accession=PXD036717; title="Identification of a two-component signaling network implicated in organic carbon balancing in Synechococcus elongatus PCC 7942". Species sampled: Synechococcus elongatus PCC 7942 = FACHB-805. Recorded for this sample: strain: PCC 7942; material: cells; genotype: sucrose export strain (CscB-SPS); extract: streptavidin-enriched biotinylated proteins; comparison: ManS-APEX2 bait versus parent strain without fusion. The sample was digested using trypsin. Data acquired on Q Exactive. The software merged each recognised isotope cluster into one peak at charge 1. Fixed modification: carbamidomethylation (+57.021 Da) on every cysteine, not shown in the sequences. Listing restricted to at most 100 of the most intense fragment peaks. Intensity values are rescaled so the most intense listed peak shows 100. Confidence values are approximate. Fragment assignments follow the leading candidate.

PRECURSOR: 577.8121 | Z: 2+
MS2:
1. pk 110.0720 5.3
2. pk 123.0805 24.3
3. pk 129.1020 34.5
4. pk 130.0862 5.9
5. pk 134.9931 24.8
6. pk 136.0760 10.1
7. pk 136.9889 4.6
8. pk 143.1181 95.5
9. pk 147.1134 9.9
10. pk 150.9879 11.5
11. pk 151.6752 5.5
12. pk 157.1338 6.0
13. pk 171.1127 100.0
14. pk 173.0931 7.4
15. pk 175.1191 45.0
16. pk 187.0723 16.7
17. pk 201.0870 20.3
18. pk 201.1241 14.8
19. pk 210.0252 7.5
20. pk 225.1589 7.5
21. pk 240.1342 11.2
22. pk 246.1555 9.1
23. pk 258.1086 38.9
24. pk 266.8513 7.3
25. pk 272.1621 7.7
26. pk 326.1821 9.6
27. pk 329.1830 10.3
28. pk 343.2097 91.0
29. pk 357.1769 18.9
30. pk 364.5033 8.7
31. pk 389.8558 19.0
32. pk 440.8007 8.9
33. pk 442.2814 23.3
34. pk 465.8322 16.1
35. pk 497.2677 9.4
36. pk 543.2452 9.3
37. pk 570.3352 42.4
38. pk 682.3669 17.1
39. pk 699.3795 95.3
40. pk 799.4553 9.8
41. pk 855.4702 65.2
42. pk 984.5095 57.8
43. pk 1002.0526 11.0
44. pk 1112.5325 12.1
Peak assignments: a2 at 143.1181 | b2 at 171.1127 | internal AE-CO at 173.0931 | y1 at 175.1191 | internal EG at 187.0723 | internal AE at 201.0870 | y2 at 246.1555 | internal EQ at 258.1086 | a3 at 272.1621 | y3-NH3 at 326.1821 | a4 at 329.1830 | y3 at 343.2097 | b4 at 357.1769 | y4 at 442.2814 | y5 at 570.3352 | y6 at 699.3795 | y8 at 855.4702 | y9 at 984.5095
Proposed peptide: VAEGVEQVPAR
Probability correct: 0.99
Close rivals: n/a
Formula: C49H83N15O17; Calculated monoisotopic mass: 1153.6091 Da; Intensity explained: 71%; Bonds covered: 9 of 10; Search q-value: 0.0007; Order not shown by the fragments: V1-A2